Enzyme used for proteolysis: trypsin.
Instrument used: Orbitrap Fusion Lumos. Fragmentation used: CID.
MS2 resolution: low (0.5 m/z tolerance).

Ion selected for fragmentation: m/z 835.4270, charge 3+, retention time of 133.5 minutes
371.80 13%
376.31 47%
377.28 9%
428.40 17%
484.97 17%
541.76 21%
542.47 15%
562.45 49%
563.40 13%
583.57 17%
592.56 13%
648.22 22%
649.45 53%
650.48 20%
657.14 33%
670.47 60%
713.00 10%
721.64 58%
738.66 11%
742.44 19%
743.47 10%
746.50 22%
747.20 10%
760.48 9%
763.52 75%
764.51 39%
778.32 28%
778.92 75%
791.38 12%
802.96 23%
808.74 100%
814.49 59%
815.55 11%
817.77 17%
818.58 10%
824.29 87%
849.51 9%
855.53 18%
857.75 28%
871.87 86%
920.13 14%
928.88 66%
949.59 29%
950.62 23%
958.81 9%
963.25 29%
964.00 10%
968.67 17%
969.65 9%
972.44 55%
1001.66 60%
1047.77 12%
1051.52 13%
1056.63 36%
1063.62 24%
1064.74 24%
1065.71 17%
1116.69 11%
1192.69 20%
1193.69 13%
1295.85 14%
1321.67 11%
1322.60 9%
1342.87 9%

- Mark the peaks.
  371.80 -> b4++ | 376.31 -> y1+ | 428.40 -> b5++ | 484.97 -> b6++ | 541.76 -> b7++ | 562.45 -> y2+ | 563.40 -> y2+ isotope | 583.57 -> b8-H2O++ | 592.56 -> b8++ | 649.45 -> y3+ | 650.48 -> y3+ isotope | 657.14 -> b9++ | 721.64 -> b10++ | 742.44 -> b4+ | 743.47 -> b4+ isotope | 746.50 -> y4-NH3+ | 763.52 -> y4+ | 764.51 -> y4+ isotope | 778.32 -> b11++ | 855.53 -> b5+ | 871.87 -> b12++ | 928.88 -> b13++ | 949.59 -> y5+ | 963.25 -> b14-H2O++ | 968.67 -> b6+ | 969.65 -> b6+ isotope | 972.44 -> b14++ | 1063.62 -> y6+ | 1192.69 -> y7+ | 1193.69 -> y7+ isotope | 1321.67 -> y8+ | 1322.60 -> y8+ isotope

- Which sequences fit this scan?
  - (+229.16)-M(+15.99)VEHILNTEENWNSWK(+229.16), 0.99

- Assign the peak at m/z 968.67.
  m/z 968.67 is b6+: the first 6 residues (MVEHIL), charge 1+.

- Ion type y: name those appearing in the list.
  y1, y2, y3, y4, y5, y6, y7 and y8.

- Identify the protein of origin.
  THO complex subunit 1 (THOC1, Q96FV9), residues 377 to 392.